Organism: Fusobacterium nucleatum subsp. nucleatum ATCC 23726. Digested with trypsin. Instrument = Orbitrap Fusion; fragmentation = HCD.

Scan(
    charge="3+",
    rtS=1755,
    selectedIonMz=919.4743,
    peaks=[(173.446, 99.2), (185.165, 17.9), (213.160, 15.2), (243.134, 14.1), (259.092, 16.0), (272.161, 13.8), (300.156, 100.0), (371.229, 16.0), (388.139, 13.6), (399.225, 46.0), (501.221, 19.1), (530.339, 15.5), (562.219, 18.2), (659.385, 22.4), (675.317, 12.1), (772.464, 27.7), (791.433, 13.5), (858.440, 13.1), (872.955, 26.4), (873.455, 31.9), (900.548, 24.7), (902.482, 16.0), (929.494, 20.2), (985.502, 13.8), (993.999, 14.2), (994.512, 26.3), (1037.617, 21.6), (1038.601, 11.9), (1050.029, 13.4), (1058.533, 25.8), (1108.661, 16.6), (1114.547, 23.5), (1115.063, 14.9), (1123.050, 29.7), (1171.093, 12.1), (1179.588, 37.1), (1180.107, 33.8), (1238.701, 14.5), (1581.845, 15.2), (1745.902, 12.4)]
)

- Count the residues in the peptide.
  It contains 23 residues.

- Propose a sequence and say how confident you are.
  ADIVIEEEIYTNEEAHKIENLRK [99%]

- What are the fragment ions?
  IV-CO internal	185.165
IV internal	213.160
IE internal	243.134
EE internal	259.092
a3	272.161
b3	300.156
a4	371.229
b4	399.225
IEEE internal	501.221
y4	530.339
y5	659.385
y6	772.464
y13²⁺	791.433
y14²⁺	872.955
y14²⁺ isotope	873.455
y7	900.548
y15²⁺	929.494
y16-NH3²⁺	985.502
y16²⁺	993.999
b9-H2O	994.512
y8	1037.617
y17-NH3²⁺	1050.029
y17²⁺	1058.533
y9	1108.661
y18-NH3²⁺	1114.547
y18²⁺	1123.050
y19-NH3²⁺	1171.093
y19²⁺	1179.588
y13	1581.845

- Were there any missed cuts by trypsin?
  Cleavage did not occur after K17 and R22; the total is 2.

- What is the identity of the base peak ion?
  The peak at m/z 300.156 is b3: the first 3 residues (ADI), charge 1+.

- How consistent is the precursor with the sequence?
  Calculated m/z 919.4749 implies an error of -0.6 ppm.

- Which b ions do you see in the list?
  b3 and b4.